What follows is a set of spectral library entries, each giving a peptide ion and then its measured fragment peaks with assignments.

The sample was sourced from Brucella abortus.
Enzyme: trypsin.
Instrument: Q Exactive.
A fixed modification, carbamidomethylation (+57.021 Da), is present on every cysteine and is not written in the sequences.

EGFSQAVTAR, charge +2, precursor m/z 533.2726
```text
120.081, 64 [imm F]
129.103, 15
143.082, 6
149.045, 10
166.087, 20
167.056, 15
175.120, 14 [y1]
181.097, 4
187.072, 11 [b2]
208.109, 35
209.092, 6
211.292, 17
221.085, 19
225.043, 33
228.135, 4
237.124, 5
239.095, 59
252.135, 49
280.130, 17
288.135, 5
295.105, 5
299.061, 20
306.145, 6 [a3]
308.161, 4
323.171, 29
347.205, 20 [y3]
350.184, 4
351.165, 18
368.194, 5
446.274, 23 [y4]
468.713, 4
515.262, 100
517.309, 44 [y5]
628.339, 5 [y6-17]
645.372, 21 [y6]
646.365, 5
677.806, 4
732.402, 40 [y7]
772.470, 4
879.463, 5
```
ID confidence: confident

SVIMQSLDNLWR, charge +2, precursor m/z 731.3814
```text
136.076, 7
149.074, 3
159.113, 51 [a2]
169.134, 12
175.119, 18 [y1]
187.108, 71 [b2]
216.098, 2 [int(QS)]
217.138, 22 [int(IM-28)]
243.079, 2
245.132, 9 [int(IM)]
255.170, 9
260.107, 15 [int(MQ)]
297.158, 2
300.192, 55 [b3]
329.126, 2
344.172, 2 [y2-17]
361.198, 21 [y2]
373.189, 6 [int(IMQ)]
431.237, 2 [b4]
474.284, 7 [y3]
507.263, 9 [y8-18^2]
564.276, 2
571.295, 3 [y4-17]
588.326, 40 [y4]
635.280, 3
703.347, 32 [y5]
816.437, 31 [y6]
885.457, 2 [y7-18]
886.444, 3 [y7-17]
897.448, 2
903.470, 100 [y7]
978.987, 2
1013.515, 16 [y8-18]
1014.504, 30 [y8-17]
1031.529, 73 [y8]
1127.531, 3
1144.544, 2
1145.545, 3 [y9-17]
1162.570, 82 [y9]
1275.653, 28 [y10]
```
ID confidence: confident

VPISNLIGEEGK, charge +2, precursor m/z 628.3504
```text
120.082, 3
129.103, 15 [y1-18]
147.113, 3 [y1]
169.134, 21 [a2]
175.120, 3
183.150, 50 [int(PI-28)]
186.123, 3 [y2-18]
197.129, 30 [b2]
204.135, 16 [y2]
211.145, 20 [int(PI)]
241.093, 3
298.178, 8 [int(PIS)]
310.214, 3 [b3]
315.167, 18 [y3-18]
333.176, 10 [y3]
412.222, 3 [int(PISN)]
428.251, 4 [int(ISNL)]
497.310, 4
508.287, 3
513.315, 23
519.243, 36 [y5]
525.304, 10 [int(PISNL)]
547.754, 3
569.811, 8 [y11-18^2]
578.816, 49 [y11^2]
606.773, 3
614.310, 3 [y6-18]
632.327, 28 [y6]
745.409, 11 [y7]
859.450, 17 [y8]
900.490, 8
928.465, 3
929.455, 4 [y9-17]
946.487, 100 [y9]
989.521, 3
1012.497, 3
1013.492, 8
1059.573, 46 [y10]
1126.584, 3
1156.622, 15 [y11]
```
ID confidence: confident

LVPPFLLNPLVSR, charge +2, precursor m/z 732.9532
```text
120.082, 24 [imm F]
127.087, 3
175.091, 5
195.114, 4 [int(PP)]
203.084, 16
217.134, 3 [int(PF-28)]
245.129, 9 [int(PF)]
342.180, 3 [int(PPF)]
350.154, 9
352.154, 3
483.294, 5
483.795, 5
571.354, 5 [y5]
578.345, 13 [y10^2]
578.861, 3
624.410, 10
625.413, 12
626.876, 100 [y11^2]
685.405, 8 [y6]
707.399, 3
798.482, 15 [y7]
869.532, 10
911.562, 10 [y8]
965.583, 6
966.590, 24
1058.631, 13 [y9]
1155.695, 17 [y10]
1252.749, 4 [y11]
```
ID confidence: confident